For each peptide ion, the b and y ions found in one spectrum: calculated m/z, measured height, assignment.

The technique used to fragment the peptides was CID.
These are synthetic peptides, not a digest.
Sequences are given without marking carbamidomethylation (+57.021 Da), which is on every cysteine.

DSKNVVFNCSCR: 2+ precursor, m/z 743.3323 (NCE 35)
peak_mz:331.161 ab:4.0 annotation:b3
peak_mz:335.150 ab:2.0 annotation:y2
peak_mz:422.182 ab:7.0 annotation:y3
peak_mz:445.204 ab:9.0 annotation:b4
peak_mz:471.700 ab:2.0 annotation:y7²⁺
peak_mz:521.234 ab:2.0 annotation:y8²⁺
peak_mz:544.273 ab:21.0 annotation:b5
peak_mz:578.255 ab:2.0 annotation:y9²⁺
peak_mz:582.212 ab:11.0 annotation:y4
peak_mz:642.303 ab:25.0 annotation:y10²⁺
peak_mz:643.341 ab:21.0 annotation:b6
peak_mz:685.819 ab:100.0 annotation:y11²⁺
peak_mz:696.255 ab:30.0 annotation:y5
peak_mz:790.409 ab:9.0 annotation:b7
peak_mz:843.324 ab:83.0 annotation:y6
peak_mz:904.452 ab:2.0 annotation:b8
peak_mz:942.392 ab:97.0 annotation:y7
peak_mz:1041.460 ab:33.0 annotation:y8
peak_mz:1155.503 ab:41.0 annotation:y9
peak_mz:1311.546 ab:2.0 annotation:b11

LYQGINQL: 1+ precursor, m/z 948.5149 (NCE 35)
peak_mz:374.203 ab:11.0 annotation:y3
peak_mz:405.213 ab:7.0 annotation:b3
peak_mz:462.235 ab:13.0 annotation:b4
peak_mz:487.287 ab:3.0 annotation:y4
peak_mz:544.309 ab:20.0 annotation:y5
peak_mz:575.319 ab:43.0 annotation:b5
peak_mz:672.367 ab:100.0 annotation:y6
peak_mz:689.362 ab:36.0 annotation:b6
peak_mz:817.420 ab:95.0 annotation:b7
peak_mz:835.431 ab:11.0 annotation:y7

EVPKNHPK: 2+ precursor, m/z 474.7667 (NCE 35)
peak_mz:227.637 ab:1.5 annotation:b4²⁺
peak_mz:229.118 ab:4.5 annotation:b2
peak_mz:244.166 ab:13.4 annotation:y2
peak_mz:353.188 ab:1.5 annotation:b6²⁺
peak_mz:360.711 ab:100.0 annotation:y6²⁺
peak_mz:381.224 ab:1.5 annotation:y3
peak_mz:401.714 ab:4.5 annotation:b7²⁺
peak_mz:410.245 ab:13.4 annotation:y7²⁺
peak_mz:454.266 ab:3.0 annotation:b4
peak_mz:495.267 ab:4.5 annotation:y4
peak_mz:568.309 ab:1.5 annotation:b5
peak_mz:623.362 ab:3.0 annotation:y5
peak_mz:705.368 ab:7.5 annotation:b6
peak_mz:720.415 ab:31.3 annotation:y6

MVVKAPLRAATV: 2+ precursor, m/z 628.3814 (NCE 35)
peak_mz:219.134 ab:3.0 annotation:y2
peak_mz:231.116 ab:15.0 annotation:b2
peak_mz:330.185 ab:9.0 annotation:b3
peak_mz:364.227 ab:2.0 annotation:y7²⁺
peak_mz:370.230 ab:2.0 annotation:b7²⁺
peak_mz:399.745 ab:3.0 annotation:y8²⁺
peak_mz:448.281 ab:3.0 annotation:b8²⁺
peak_mz:458.280 ab:16.0 annotation:b4
peak_mz:463.793 ab:22.0 annotation:y9²⁺
peak_mz:483.799 ab:2.0 annotation:b9²⁺
peak_mz:513.327 ab:47.0 annotation:y10²⁺
peak_mz:517.309 ab:4.0 annotation:y5
peak_mz:519.318 ab:11.0 annotation:b10²⁺
peak_mz:529.317 ab:90.0 annotation:b5
peak_mz:562.861 ab:10.0 annotation:y11²⁺
peak_mz:569.842 ab:35.0 annotation:b11²⁺
peak_mz:727.446 ab:100.0 annotation:y7
peak_mz:739.453 ab:1.0 annotation:b7
peak_mz:798.483 ab:88.0 annotation:y8
peak_mz:895.555 ab:2.0 annotation:b8
peak_mz:926.578 ab:22.0 annotation:y9
peak_mz:1025.647 ab:9.0 annotation:y10
peak_mz:1037.629 ab:3.0 annotation:b10
peak_mz:1138.677 ab:1.0 annotation:b11

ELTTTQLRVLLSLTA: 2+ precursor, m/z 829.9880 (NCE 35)
peak_mz:304.187 ab:1.0 annotation:y3
peak_mz:391.219 ab:4.0 annotation:y4
peak_mz:504.303 ab:5.0 annotation:y5
peak_mz:521.798 ab:3.0 annotation:b9²⁺
peak_mz:578.340 ab:2.0 annotation:b10²⁺
peak_mz:607.877 ab:5.0 annotation:y11²⁺
peak_mz:617.387 ab:4.0 annotation:y6
peak_mz:634.882 ab:10.0 annotation:b11²⁺
peak_mz:658.401 ab:2.0 annotation:y12²⁺
peak_mz:674.336 ab:1.0 annotation:b6
peak_mz:678.398 ab:12.0 annotation:b12²⁺
peak_mz:708.925 ab:5.0 annotation:y13²⁺
peak_mz:716.455 ab:14.0 annotation:y7
peak_mz:734.940 ab:13.0 annotation:b13²⁺
peak_mz:765.467 ab:3.0 annotation:y14²⁺
peak_mz:785.464 ab:100.0 annotation:b14²⁺
peak_mz:787.420 ab:11.0 annotation:b7
peak_mz:872.556 ab:4.0 annotation:y8
peak_mz:943.521 ab:2.0 annotation:b8
peak_mz:985.640 ab:4.0 annotation:y9
peak_mz:1042.589 ab:6.0 annotation:b9
peak_mz:1113.699 ab:1.0 annotation:y10
peak_mz:1155.673 ab:15.0 annotation:b10
peak_mz:1268.757 ab:25.0 annotation:b11
peak_mz:1355.789 ab:7.0 annotation:b12
peak_mz:1468.873 ab:1.0 annotation:b13

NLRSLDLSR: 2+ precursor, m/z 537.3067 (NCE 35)
peak_mz:175.119 ab:9.0 annotation:y1
peak_mz:228.134 ab:2.0 annotation:b2
peak_mz:245.635 ab:3.0 annotation:y4²⁺
peak_mz:262.151 ab:2.0 annotation:y2
peak_mz:375.235 ab:85.0 annotation:y3
peak_mz:384.235 ab:4.0 annotation:b3
peak_mz:423.743 ab:4.0 annotation:y7²⁺
peak_mz:471.267 ab:2.0 annotation:b4
peak_mz:480.285 ab:3.0 annotation:y8²⁺
peak_mz:490.262 ab:4.0 annotation:y4
peak_mz:584.352 ab:2.0 annotation:b5
peak_mz:603.346 ab:2.0 annotation:y5
peak_mz:690.378 ab:14.0 annotation:y6
peak_mz:699.378 ab:100.0 annotation:b6
peak_mz:812.462 ab:6.0 annotation:b7
peak_mz:899.495 ab:8.0 annotation:b8

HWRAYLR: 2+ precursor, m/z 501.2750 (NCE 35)
peak_mz:175.119 ab:49.0 annotation:y1
peak_mz:261.655 ab:2.0 annotation:y4²⁺
peak_mz:276.146 ab:9.0 annotation:b4²⁺
peak_mz:288.203 ab:5.0 annotation:y2
peak_mz:324.146 ab:38.0 annotation:b2
peak_mz:339.706 ab:15.0 annotation:y5²⁺
peak_mz:357.677 ab:9.0 annotation:b5²⁺
peak_mz:414.219 ab:30.0 annotation:b6²⁺
peak_mz:432.746 ab:45.0 annotation:y6²⁺
peak_mz:451.266 ab:10.0 annotation:y3
peak_mz:480.247 ab:60.0 annotation:b3
peak_mz:522.303 ab:45.0 annotation:y4
peak_mz:551.284 ab:5.0 annotation:b4
peak_mz:678.405 ab:14.0 annotation:y5
peak_mz:714.347 ab:17.0 annotation:b5
peak_mz:827.431 ab:100.0 annotation:b6
peak_mz:864.484 ab:8.0 annotation:y6